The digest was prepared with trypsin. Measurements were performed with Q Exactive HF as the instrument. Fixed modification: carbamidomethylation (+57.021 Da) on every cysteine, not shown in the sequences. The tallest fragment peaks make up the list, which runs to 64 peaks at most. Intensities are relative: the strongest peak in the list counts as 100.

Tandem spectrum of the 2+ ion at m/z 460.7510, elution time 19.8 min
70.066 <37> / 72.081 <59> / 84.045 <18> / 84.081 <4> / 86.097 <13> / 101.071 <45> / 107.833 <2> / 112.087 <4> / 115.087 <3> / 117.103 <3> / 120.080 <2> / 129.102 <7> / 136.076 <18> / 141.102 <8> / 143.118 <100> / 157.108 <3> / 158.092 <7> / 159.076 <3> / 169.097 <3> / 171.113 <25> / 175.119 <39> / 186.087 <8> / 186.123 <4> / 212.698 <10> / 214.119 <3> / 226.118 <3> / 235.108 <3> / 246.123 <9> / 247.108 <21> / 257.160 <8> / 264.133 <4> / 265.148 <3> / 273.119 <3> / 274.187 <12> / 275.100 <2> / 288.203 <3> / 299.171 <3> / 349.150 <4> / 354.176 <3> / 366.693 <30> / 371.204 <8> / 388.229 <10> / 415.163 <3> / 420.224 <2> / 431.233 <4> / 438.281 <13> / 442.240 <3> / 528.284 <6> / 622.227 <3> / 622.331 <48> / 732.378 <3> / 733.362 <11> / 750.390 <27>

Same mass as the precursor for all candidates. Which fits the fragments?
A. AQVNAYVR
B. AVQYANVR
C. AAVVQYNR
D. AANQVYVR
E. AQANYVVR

The answer is B. Matches among the b and y ions: 4 for A, 7 for B, 1 for C, 2 for D and 2 for E.

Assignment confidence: 0.98
Peak assignments: 143.118 a2; 72.081 Imm-V; 622.331 y5; 101.071 Imm-Q; 175.119 y1; 750.390 y6; 171.113 b2; 136.076 Imm-Y; 84.045 Imm-Q-NH3; 274.187 y2; 733.362 y6-NH3; 388.229 y3; 186.087 internal-AN; 371.204 y3-NH3; 257.160 y2-NH3; 158.092 y1-NH3; 349.150 internal-YAN; 186.123 internal-NV-CO; 112.087 Imm-R-NH3; 235.108 internal-YA; 214.119 internal-NV; 442.240 y4-NH3; 299.171 b3; 157.108 y1-H2O